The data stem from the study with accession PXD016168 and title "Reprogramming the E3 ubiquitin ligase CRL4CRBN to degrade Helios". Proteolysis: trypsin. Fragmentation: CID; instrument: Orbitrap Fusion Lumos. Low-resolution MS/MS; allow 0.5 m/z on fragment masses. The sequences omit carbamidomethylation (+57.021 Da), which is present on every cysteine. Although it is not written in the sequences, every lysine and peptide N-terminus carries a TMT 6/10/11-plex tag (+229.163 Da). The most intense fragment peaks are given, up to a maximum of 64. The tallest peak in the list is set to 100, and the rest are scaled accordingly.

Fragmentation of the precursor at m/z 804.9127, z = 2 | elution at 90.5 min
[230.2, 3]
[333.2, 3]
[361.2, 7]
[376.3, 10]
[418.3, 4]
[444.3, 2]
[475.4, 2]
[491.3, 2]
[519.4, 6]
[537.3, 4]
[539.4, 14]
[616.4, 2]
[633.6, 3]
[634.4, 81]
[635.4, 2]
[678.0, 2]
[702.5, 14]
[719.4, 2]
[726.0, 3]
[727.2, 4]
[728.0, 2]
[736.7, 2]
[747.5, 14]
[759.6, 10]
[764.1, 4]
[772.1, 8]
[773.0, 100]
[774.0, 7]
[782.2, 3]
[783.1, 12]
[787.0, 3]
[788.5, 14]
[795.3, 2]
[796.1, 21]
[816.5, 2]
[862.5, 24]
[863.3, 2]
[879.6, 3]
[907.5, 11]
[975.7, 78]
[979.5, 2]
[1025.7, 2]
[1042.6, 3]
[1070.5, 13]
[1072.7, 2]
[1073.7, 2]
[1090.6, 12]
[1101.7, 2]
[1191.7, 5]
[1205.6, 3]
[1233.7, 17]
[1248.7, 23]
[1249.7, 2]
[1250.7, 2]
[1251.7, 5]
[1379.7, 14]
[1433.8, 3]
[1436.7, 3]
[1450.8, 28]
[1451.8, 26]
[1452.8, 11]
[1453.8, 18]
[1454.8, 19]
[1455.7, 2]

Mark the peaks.
376.3 y1, 539.4 y2, 702.5 y3, 862.5 y4, 975.7 y5, 1090.6 y6, 1191.7 y7, 1248.7 y8, 361.2 b1, 418.3 b2, 519.4 b3, 634.4 b4, 747.5 b5, 907.5 b6, 1070.5 b7, 1233.7 b8, 1072.7 y6-H2O, 616.4 b4-H2O, 333.2 a1, 491.3 a3, 879.6 a6, 1042.6 a7, 1205.6 a8, 796.1 precursor-H2O(2+), 635.4 b4 iso1, 1073.7 y6-H2O iso1, 1249.7 y8 iso1

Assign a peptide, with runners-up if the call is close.
- MGTDICYYK (prob. 0.99)